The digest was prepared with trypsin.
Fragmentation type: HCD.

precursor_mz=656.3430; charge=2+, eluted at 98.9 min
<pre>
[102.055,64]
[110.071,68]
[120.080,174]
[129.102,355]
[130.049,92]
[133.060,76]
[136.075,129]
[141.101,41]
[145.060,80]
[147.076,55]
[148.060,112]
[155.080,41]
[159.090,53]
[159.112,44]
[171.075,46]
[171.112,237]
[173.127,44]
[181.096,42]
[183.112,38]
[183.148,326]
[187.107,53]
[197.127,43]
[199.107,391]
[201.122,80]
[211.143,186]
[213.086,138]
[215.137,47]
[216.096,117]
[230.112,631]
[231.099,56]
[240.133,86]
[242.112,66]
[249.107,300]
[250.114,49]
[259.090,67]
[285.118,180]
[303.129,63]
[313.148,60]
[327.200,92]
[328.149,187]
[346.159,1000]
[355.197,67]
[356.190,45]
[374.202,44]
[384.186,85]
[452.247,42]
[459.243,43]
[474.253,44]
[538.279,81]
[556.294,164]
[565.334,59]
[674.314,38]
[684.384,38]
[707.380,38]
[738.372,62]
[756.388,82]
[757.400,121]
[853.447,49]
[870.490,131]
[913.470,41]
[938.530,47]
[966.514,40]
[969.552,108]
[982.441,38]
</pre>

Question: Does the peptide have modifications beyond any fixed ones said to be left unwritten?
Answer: Negative.

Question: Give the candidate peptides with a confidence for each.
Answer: SGASVSGPIPLPTE 0.99

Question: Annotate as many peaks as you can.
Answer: 102.055 -> imm. E, 130.049 -> y1-H2O, 145.060 -> b2, 148.060 -> y1, 216.096 -> b3, 231.099 -> y2-H2O, 242.112 -> internal SGP, 249.107 -> y2, 285.118 -> b4-H2O, 303.129 -> b4, 328.149 -> y3-H2O, 346.159 -> y3, 355.197 -> internal SGPI, 384.186 -> b5-H2O, 459.243 -> y4, 538.279 -> y5-H2O, 556.294 -> y5, 738.372 -> b9-H2O, 756.388 -> b9, 938.530 -> a11, 966.514 -> b11